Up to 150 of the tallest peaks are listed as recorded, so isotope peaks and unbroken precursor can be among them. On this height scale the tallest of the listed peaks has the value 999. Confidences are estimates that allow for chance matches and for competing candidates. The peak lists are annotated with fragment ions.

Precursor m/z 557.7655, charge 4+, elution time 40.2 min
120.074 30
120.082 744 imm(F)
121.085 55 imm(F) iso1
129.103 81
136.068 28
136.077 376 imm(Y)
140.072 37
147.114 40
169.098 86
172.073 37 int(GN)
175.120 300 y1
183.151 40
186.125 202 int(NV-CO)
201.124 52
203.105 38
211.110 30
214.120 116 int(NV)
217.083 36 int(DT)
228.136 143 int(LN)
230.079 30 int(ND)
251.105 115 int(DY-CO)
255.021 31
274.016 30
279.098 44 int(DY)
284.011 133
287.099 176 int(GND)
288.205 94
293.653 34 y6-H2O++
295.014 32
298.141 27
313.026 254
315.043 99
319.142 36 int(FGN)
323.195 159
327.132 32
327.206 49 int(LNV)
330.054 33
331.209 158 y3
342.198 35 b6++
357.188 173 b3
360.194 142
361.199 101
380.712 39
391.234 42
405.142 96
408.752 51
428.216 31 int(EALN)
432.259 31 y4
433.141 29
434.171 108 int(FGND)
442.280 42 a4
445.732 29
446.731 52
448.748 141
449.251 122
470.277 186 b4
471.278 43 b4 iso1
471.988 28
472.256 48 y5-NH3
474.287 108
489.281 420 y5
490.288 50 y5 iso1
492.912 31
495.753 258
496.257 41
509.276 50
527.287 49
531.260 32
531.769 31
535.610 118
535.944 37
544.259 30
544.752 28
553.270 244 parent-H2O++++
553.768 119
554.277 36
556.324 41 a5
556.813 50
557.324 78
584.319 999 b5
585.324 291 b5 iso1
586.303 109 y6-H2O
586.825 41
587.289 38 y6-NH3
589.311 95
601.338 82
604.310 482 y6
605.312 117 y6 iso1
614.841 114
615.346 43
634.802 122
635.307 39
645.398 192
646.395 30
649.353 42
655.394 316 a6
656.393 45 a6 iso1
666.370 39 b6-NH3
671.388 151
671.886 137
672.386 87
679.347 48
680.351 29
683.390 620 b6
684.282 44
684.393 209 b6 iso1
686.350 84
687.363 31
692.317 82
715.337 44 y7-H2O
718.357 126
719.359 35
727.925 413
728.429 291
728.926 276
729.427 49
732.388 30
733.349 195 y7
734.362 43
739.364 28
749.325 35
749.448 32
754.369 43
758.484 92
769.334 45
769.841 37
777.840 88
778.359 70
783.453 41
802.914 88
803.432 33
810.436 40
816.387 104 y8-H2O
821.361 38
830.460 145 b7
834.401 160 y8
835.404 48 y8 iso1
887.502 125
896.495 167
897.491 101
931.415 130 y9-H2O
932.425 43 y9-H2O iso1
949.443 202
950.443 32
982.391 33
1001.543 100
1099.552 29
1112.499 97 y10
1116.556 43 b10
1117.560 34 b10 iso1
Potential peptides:
* REALNVFGNDYDTEDGTGVR (confidence 99%)
Calculated monoisotopic mass: 2227.0142 Da
Share of listed intensity explained: 53%
Backbone bonds with an ion: 13 of 19
From protein: UDP-glucose 4-epimerase (GALE, Q14376)
Residues: 220-239
Neutral mass: 2227.033 Da

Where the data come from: Sample origin: Homo sapiens. The digestion used trypsin. Ion dissociation was performed by HCD.